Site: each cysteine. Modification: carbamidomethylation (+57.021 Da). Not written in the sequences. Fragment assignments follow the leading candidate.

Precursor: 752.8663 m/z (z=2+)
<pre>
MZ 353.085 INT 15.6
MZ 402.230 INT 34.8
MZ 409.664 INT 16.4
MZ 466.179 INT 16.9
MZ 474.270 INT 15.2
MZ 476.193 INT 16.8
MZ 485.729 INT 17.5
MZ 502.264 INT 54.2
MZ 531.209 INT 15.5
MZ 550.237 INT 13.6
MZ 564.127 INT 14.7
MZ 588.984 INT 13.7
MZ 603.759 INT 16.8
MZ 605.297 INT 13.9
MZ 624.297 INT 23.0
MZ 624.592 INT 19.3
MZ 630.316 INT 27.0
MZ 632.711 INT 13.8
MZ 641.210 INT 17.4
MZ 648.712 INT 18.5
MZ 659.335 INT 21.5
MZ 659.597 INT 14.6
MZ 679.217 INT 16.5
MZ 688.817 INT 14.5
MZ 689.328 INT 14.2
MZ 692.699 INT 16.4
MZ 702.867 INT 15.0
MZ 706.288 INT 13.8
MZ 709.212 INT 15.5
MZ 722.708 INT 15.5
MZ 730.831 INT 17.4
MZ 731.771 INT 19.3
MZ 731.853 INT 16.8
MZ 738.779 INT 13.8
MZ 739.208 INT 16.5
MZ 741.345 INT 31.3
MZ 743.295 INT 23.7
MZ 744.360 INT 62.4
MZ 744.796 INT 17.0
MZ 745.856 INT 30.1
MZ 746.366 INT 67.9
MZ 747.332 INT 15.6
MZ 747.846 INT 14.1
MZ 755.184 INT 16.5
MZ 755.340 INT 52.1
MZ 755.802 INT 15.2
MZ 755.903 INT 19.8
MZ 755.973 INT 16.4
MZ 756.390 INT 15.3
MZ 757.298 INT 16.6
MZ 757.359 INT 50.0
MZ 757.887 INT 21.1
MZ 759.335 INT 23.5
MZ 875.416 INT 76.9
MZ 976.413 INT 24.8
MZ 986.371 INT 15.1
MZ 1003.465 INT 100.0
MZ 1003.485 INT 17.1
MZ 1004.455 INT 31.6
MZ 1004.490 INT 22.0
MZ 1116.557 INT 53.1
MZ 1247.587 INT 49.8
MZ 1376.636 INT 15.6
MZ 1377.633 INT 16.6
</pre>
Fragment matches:
m/z 659.34: y_5
m/z 746.37: y_6 +S
m/z 875.42: y_7 +E
m/z 1003.49: y_8 +Q
m/z 1116.56: y_9 +I
m/z 1247.59: y_10 +M
m/z 624.30: y_10++
m/z 1376.64: y_11 +E
m/z 688.82: y_11++
m/z 502.26: b_4
m/z 630.32: b_5 +Q
m/z 741.35: b_6-H2O
m/z 474.27: a_4
m/z 744.36: precursor-NH3++
m/z 1377.63: y_11 isotope
Hits:
1) KEMIQESEQQVR, 99%
Elemental formula: C61H105N19O23S
Monoisotopic mass: 1503.7351 Da
Error: -11.4 ppm
Intensity explained: 35%
Cleavages seen: 7 of 11
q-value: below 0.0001

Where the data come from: Experimental condition: organism: Macaca fascicularis; material: sperm. Cleavage enzyme: trypsin. Instrument used: timsTOF Pro.